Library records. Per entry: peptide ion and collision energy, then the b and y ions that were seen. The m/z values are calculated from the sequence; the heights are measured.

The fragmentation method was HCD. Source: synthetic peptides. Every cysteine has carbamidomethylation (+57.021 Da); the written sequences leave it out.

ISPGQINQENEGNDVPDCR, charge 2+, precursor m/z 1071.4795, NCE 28
  (175.119, 2) [y1]
  (201.123, 1) [b2]
  (335.150, 13) [y2]
  (450.177, 2) [y3]
  (483.256, 3) [b5]
  (547.229, 50) [y4]
  (596.340, 3) [b6]
  (646.298, 9) [y5]
  (710.383, 1) [b7]
  (761.325, 3) [y6]
  (838.442, 1) [b8]
  (875.368, 1) [y7]
  (894.384, 1) [y15++]
  (922.895, 1) [y16++]
  (932.389, 7) [y8]
  (967.484, 2) [b9]
  (971.421, 100) [y17++]
  (1014.937, 6) [y18++]
  (1061.432, 2) [y9]
  (1081.527, 1) [b10]
  (1175.475, 4) [y10]
  (1210.570, 2) [b11]
  (1304.517, 3) [y11]
  (1432.576, 2) [y12]
  (1496.661, 1) [b14]
  (1546.619, 5) [y13]
  (1595.730, 3) [b15]

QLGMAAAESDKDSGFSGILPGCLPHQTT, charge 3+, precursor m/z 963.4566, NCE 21
  (242.150, 5) [b2]
  (299.171, 2) [b3]
  (430.212, 2) [b4]
  (501.249, 3) [b5]
  (505.740, 23) [y9++]
  (562.282, 13) [y10++]
  (572.286, 3) [b6]
  (583.283, 7) [y5]
  (643.323, 2) [b7]
  (690.851, 1) [y13++]
  (696.367, 2) [y6]
  (754.838, 2) [b15++]
  (772.366, 4) [b8]
  (798.354, 3) [b16++]
  (826.865, 12) [b17++]
  (856.398, 3) [y7]
  (883.407, 30) [b18++]
  (913.420, 4) [y8]
  (939.949, 38) [b19++]
  (974.425, 2) [b10]
  (1010.472, 100) [y9]
  (1097.001, 1) [b22++]
  (1123.556, 24) [y10]
  (1159.042, 3) [y22++]
  (1194.560, 6) [y23++]
  (1230.079, 5) [y24++]
  (1293.662, 3) [y12]
  (1295.599, 2) [y25++]
  (1324.110, 10) [y26++]
  (1380.652, 3) [y27++]
  (1380.694, 3) [y13]
  (1508.669, 2) [b15]
  (1652.722, 1) [b17]
  (1878.890, 3) [b19]

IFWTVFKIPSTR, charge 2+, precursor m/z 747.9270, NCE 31
  (175.119, 12) [y1]
  (261.160, 27) [b2]
  (276.167, 11) [y2]
  (424.753, 3) [y7++]
  (447.239, 12) [b3]
  (460.251, 59) [y4]
  (474.287, 5) [y8++]
  (524.811, 18) [y9++]
  (548.287, 14) [b4]
  (573.336, 34) [y5]
  (617.851, 50) [y10++]
  (647.355, 6) [b5]
  (691.385, 29) [y11++]
  (701.430, 41) [y6]
  (848.499, 100) [y7]
  (922.519, 3) [b7]
  (947.567, 41) [y8]
  (1035.603, 10) [b8]
  (1048.615, 50) [y9]
  (1132.655, 2) [b9]
  (1234.694, 30) [y10]